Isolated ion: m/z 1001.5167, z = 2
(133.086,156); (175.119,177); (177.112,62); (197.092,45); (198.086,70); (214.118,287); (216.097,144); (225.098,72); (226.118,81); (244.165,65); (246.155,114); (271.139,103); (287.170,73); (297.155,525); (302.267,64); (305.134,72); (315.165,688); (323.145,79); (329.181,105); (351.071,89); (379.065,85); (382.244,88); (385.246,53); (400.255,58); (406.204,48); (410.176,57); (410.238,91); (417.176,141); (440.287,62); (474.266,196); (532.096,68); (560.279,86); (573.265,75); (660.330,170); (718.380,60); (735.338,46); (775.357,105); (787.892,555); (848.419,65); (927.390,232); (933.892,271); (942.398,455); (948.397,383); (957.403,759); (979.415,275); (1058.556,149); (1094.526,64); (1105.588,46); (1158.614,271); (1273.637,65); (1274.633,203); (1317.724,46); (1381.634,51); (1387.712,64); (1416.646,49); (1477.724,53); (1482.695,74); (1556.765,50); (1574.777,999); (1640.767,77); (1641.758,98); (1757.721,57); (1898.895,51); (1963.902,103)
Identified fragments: 175.119 y1 | 474.266 y4 | 660.330 y6 | 775.357 y7 | 1158.614 y11 | 1273.637 y12 | 1477.724 y14 | 1574.777 y15 | 787.892 y15(2+) | 214.118 b2 | 315.165 b3 | 1556.765 y15-H2O | 197.092 b2-NH3 | 297.155 b3-H2O | 410.238 b4-H2O | 1640.767 b16-NH3 | 287.170 a3 | 198.086 internal NT-H2O | 216.097 internal NT | 329.181 internal NTI | 417.176 internal PGFD | 573.265 internal PGFDGV | 1641.758 b16-NH3 isotope
Proposed peptide: VNTIPGFDGVVKDADEAVR [0.99]
PTMs: none | Formula: C87H140N24O30 | Monoisotopic mass: 2001.0167 Da | Error: +1.1 ppm | Explained intensity: 50% | Bond coverage: 10 of 18 | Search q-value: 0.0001 | Protein: Propionyl-CoA carboxylase alpha chain, mitochondrial (Pcca, Q91ZA3) | Species: Mus musculus | Neutral mass: 2001.019 Da | Residues the ladder does not order: V1-N2, G6-F7, G9-K12, A14-D15, E16-V18

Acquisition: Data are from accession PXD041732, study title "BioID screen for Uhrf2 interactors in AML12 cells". The sample derives from Mus musculus. Recorded for this sample: strain: AML12; material: hepatocyte cell line cells; genotype: doxycycline-inducible Uhrf2-BioID; treatment: doxycycline + MG-132; dose: doxycycline 10 ug/ml, MG-132 5 uM; medium: DMEM, 10% FBS, 1% penicillin/streptomycin, 50 uM biotin; extract: streptavidin pull-down of biotinylated proteins. Proteolytic enzyme: trypsin. The experiment used Q Exactive HF as its mass spectrometer.